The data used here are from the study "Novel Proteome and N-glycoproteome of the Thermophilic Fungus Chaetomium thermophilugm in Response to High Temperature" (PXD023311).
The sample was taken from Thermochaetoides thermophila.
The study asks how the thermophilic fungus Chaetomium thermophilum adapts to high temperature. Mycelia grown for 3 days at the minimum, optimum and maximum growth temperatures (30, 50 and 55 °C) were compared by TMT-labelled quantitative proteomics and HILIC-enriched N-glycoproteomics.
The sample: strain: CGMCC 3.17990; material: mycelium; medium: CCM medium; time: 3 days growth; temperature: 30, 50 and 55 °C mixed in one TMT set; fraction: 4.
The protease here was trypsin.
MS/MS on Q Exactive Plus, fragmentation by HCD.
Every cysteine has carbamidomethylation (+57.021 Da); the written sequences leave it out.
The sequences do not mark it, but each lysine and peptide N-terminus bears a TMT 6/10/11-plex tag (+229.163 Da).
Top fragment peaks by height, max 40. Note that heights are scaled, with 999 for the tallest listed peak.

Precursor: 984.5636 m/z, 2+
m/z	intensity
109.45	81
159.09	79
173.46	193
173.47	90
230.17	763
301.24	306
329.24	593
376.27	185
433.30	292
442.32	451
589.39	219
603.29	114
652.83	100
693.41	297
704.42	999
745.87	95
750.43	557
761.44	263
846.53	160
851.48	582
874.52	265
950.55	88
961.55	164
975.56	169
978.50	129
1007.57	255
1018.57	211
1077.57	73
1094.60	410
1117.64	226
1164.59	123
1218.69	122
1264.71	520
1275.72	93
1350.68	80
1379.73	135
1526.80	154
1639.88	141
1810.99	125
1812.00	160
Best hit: VLFDGLSGVTGPYGK
Conf.: firm, 99%
Lower-ranked matches: -
Theoretical neutral mass: 1967.1134 Da; Explained intensity: 86%; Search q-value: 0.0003; Protein match: Phosphoglucomutase (CTHT_0010310, G0S0K2); Location: 211-225; Observed mass: 1967.113 Da; Stretches of unproven order: P12-Y13
Annotated peaks:
whole tag	230.17
a1	301.24
b1	329.24
y1	376.27
y2	433.30
b2	442.32
b3	589.39
y4	693.41
b4	704.42
y5	750.43
b5	761.44
a6	846.53
y6	851.48
b6	874.52
y7	950.55
b7	961.55
precursor-18(2+)	975.56
y8	1007.57
b8	1018.57
y9-17	1077.57
y9	1094.60
b9	1117.64
b10	1218.69
y11	1264.71
b11	1275.72
y12	1379.73
y13	1526.80
y14	1639.88